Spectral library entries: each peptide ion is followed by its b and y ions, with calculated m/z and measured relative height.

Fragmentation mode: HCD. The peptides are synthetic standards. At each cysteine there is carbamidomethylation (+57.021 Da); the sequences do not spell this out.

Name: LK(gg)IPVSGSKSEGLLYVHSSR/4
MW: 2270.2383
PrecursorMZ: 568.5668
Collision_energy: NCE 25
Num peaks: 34
175.119 30 y1
243.625 190 y4^2
293.159 100 y5^2
349.183 120 y3
356.229 240 b2
374.690 170 y6^2
431.233 50 y7^2
469.313 290 b3
486.242 490 y4
507.267 80 y14^3
516.285 30 y9^2
536.278 100 y15^3
556.327 50 b10^2
562.986 200 b15^3
585.310 240 y5
601.651 819 y17^3
624.323 180 y11^2
639.346 999 y18^3
641.695 100 b17^3
649.359 80 b12^2
665.434 80 b5
688.370 50 y12^2
705.901 190 b13^2
720.059 110 y19^3
748.374 190 y6
760.397 60 y14^2
762.443 340 b14^2
803.913 160 y15^2
843.975 230 b15^2
853.447 50 y16^2
861.458 40 y7
893.509 70 b16^2
896.520 60 b8
901.973 90 y17^2

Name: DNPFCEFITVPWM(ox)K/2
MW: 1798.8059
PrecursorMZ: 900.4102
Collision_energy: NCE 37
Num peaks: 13
147.113 30 y1
230.077 340 b2
294.148 410 y2
327.130 90 b3
474.198 40 b4
480.228 130 y3
577.280 999 y4
676.349 80 y5
763.272 30 b6
777.396 60 y6
890.480 30 y7
910.340 20 b7
1037.549 30 y8

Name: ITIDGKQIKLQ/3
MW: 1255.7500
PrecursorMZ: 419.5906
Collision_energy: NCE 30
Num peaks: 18
147.076 889 y1
215.139 749 b2
260.160 539 y2
379.250 50 y6^2
388.255 400 y3
407.761 509 y7^2
443.250 30 b4
465.274 659 y8^2
499.306 160 b9^2
501.340 250 y4
521.816 619 y9^2
572.340 999 y10^2
628.366 20 b6
629.398 210 y5
756.425 140 b7
814.515 170 y7
929.541 450 y8
997.604 110 b9

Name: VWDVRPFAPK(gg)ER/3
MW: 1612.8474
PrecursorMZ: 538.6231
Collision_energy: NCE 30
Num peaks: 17
175.119 70 y1
286.155 70 b2
322.180 60 y4^2
401.182 10 b3
479.759 20 y7^2
500.250 40 b4
557.809 40 y8^2
607.344 799 y9^2
643.352 110 y4
655.854 20 b10^2
656.352 70 b5
664.857 999 y10^2
714.389 30 y5
757.897 629 y11^2
861.458 20 y6
958.510 120 y7
971.510 10 b8

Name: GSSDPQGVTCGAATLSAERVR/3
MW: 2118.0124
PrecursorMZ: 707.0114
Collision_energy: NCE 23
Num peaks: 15
145.061 73 b2
347.120 162 b4
444.173 29 b5
565.817 29 y11^2
572.231 73 b6
629.253 29 b7
645.833 59 y12^2
696.357 455 y13^2
728.321 73 b8
745.891 132 y14^2
774.402 514 y15^2
838.431 176 y16^2
886.957 999 y17^2
944.471 103 y18^2
987.987 73 y19^2

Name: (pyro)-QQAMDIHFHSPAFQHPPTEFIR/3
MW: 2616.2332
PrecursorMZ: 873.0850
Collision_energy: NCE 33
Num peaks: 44
175.119 90 y1
240.098 90 b2
288.203 20 y2
311.135 210 b3
381.711 70 y6^2
404.176 30 b7^2
430.237 300 y7^2
435.271 70 y3
442.175 60 b4
498.767 40 y8^2
546.240 10 b9^2
557.202 140 b5
564.314 20 y4
589.756 40 b10^2
636.330 20 y10^2
638.282 40 b11^2
665.362 50 y5
670.286 20 b6
671.849 10 y11^2
673.801 120 b12^2
720.375 70 y12^2
747.335 30 b13^2
762.414 280 y6
763.891 50 y13^2
807.345 140 b7
811.364 60 b14^2
832.421 60 y14^2
859.467 999 y7
879.894 30 b15^2
905.955 30 y15^2
954.414 70 b8
974.484 40 y16^2
996.526 130 y8
1091.473 70 b9
1124.585 30 y9
1178.505 80 b10
1271.653 20 y10
1346.595 30 b12
1439.743 50 y12
1493.663 40 b13
1526.775 20 y13
1621.722 60 b14
1663.834 10 y14
1758.781 10 b15

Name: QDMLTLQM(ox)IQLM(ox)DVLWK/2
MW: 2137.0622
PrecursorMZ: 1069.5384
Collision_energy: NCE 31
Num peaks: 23
147.113 160 y1
244.093 559 b2
333.192 659 y2
375.133 999 b3
446.276 420 y3
488.217 240 b4
545.345 260 y4
581.320 30 y9^2
589.265 200 b5
660.372 220 y5
702.349 120 b6
807.407 310 y6
830.408 40 b7
920.491 340 y7
977.443 60 b8
1048.550 400 y8
1090.527 60 b9
1161.634 320 y9
1218.586 50 b10
1308.669 250 y10
1436.728 200 y11
1549.812 110 y12
1650.859 120 y13